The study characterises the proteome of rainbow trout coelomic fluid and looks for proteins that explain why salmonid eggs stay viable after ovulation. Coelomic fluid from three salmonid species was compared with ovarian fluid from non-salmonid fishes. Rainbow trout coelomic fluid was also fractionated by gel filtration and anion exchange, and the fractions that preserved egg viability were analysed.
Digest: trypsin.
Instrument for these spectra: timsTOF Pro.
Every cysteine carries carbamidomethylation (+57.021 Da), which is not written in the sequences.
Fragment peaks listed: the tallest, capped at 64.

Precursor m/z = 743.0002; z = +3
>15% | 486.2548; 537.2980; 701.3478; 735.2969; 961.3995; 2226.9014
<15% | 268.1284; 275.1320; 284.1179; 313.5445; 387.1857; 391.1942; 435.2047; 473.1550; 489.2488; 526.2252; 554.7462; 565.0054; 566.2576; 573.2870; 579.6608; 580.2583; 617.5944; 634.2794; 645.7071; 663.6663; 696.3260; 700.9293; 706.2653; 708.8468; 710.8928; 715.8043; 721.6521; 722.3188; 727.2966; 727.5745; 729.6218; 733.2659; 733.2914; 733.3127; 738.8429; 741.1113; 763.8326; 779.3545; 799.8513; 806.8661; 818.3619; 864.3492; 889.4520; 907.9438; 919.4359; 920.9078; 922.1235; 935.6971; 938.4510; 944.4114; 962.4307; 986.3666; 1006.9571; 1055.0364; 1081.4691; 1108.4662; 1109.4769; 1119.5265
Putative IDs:
1) SDIAVSGAPSAYFPEGQDCQK | highly likely
Mods: only the fixed ones | Formula: C95H143N25O35S | Calculated mass: 2225.9899 Da | Error: -5.0 ppm | Bonds covered: 9 of 20 | Protein: Uncharacterized LOC109095931 (si:ch1073-126c3.2, A0A8C2J417) | Position in protein: 163-183 | Precursor neutral mass: 2225.979 Da
Peaks accounted for:
ion	m/z
b4	387.19
y3	435.20
b5	486.25
y9 2+	554.75
internal PSAYF	566.26
b6	573.29
b8	701.35
y6	735.30
y13 2+	763.83
y7	864.35
y17 2+	920.91
b11-H2O	938.45
y8	961.40
y9	1108.47
b12	1119.53